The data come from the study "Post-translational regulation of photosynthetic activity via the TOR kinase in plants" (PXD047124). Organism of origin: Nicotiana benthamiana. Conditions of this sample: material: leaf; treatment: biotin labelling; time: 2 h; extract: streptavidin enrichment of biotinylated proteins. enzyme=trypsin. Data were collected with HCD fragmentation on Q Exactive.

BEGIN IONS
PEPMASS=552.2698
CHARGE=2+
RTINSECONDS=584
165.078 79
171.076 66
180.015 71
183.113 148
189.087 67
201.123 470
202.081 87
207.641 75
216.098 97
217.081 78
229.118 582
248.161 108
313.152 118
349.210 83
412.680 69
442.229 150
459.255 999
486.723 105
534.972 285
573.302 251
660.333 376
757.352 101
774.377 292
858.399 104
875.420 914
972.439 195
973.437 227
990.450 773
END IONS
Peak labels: internal DT-CO (189.087), a2+ (201.123), internal NS (202.081), internal TN (216.098), internal DT (217.081), b2+ (229.118), y2+ (248.161), internal PNT (313.152), y4-NH3+ (442.229), y4+ (459.255), y9-H2O++ (486.723), y5+ (573.302), y6+ (660.333), y7-NH3+ (757.352), y7+ (774.377), y8-NH3+ (858.399), y8+ (875.420), y9-H2O+ (972.439), y9-NH3+ (973.437), y9+ (990.450)
Candidate: IDTNSNPNTK
How sure: secure
PTMs: none; Calculated mass: 1102.5255 Da; Error: -0.4 ppm; Bonds covered: 7 of 9